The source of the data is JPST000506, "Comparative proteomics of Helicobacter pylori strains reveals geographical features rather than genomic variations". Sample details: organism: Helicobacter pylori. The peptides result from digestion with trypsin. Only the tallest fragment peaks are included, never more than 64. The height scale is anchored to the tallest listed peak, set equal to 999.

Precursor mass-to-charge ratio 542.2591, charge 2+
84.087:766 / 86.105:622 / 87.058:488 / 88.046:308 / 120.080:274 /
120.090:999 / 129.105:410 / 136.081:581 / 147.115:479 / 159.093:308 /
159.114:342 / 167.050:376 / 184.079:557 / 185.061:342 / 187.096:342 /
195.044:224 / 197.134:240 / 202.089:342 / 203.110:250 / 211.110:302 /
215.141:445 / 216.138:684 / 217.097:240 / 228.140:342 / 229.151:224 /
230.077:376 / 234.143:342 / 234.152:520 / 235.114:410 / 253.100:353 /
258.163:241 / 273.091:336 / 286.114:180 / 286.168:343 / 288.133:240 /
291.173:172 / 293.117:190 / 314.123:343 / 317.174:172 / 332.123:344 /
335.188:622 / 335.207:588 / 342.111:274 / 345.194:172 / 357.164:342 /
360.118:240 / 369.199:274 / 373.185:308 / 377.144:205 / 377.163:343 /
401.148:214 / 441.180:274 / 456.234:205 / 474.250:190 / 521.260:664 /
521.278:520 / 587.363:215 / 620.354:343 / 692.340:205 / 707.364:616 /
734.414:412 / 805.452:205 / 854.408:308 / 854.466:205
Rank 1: NDFSVWTSK
Posterior probability: 99%
Close rivals: none
Modified residues: none | Calculated mass: 1082.5033 Da | Precursor mass error: +0.3 ppm | Bond coverage: 7 of 8 | Order not shown by the fragments: N1-D2
Annotated peaks:
mz,ion
147.115,y1
234.143,y2
335.188,y3
521.278,y4
620.354,y5
707.364,y6
854.466,y7
230.077,b2
377.144,b3
129.105,y1-H2O
216.138,y2-H2O
317.174,y3-H2O
345.194,y6-H2O++
360.118,b3-NH3
87.058,a1
202.089,a2
373.185,internal-SVW
120.080,immonium F
159.093,immonium W